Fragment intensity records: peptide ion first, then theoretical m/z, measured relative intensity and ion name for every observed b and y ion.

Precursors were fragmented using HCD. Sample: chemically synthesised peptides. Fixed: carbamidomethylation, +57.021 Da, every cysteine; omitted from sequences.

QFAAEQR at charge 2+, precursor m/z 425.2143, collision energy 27
[
1) m_z=175.119 height=235 ann=y1+
2) m_z=252.132 height=49 ann=y4++
3) m_z=287.651 height=176 ann=y5++
4) m_z=303.178 height=478 ann=y2+
5) m_z=347.171 height=60 ann=b3+
6) m_z=432.220 height=536 ann=y3+
7) m_z=503.257 height=614 ann=y4+
8) m_z=574.294 height=1000 ann=y5+
9) m_z=721.363 height=153 ann=y6+
]

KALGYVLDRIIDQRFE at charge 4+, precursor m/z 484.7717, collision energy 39
[
1) m_z=148.060 height=56 ann=y1+
2) m_z=200.139 height=37 ann=b2+
3) m_z=226.119 height=13 ann=y3++
4) m_z=295.129 height=82 ann=y2+
5) m_z=313.223 height=76 ann=b3+
6) m_z=370.245 height=217 ann=b4+
7) m_z=451.230 height=50 ann=y3+
8) m_z=508.798 height=64 ann=b9++
9) m_z=533.308 height=605 ann=b5+
10) m_z=538.796 height=284 ann=y8++
11) m_z=565.340 height=26 ann=b10++
12) m_z=579.289 height=806 ann=y4+
13) m_z=596.309 height=371 ann=y9++
14) m_z=632.377 height=107 ann=b6+
15) m_z=652.852 height=1000 ann=y10++
16) m_z=694.315 height=127 ann=y5+
17) m_z=702.386 height=122 ann=y11++
18) m_z=807.400 height=68 ann=y6+
19) m_z=920.484 height=65 ann=y7+
]

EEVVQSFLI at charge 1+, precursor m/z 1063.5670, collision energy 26
[
1) m_z=259.092 height=520 ann=b2+
2) m_z=358.161 height=870 ann=b3+
3) m_z=457.229 height=498 ann=b4+
4) m_z=607.345 height=631 ann=y5+
5) m_z=672.320 height=687 ann=b6+
6) m_z=819.388 height=1000 ann=b7+
7) m_z=932.472 height=686 ann=b8+
]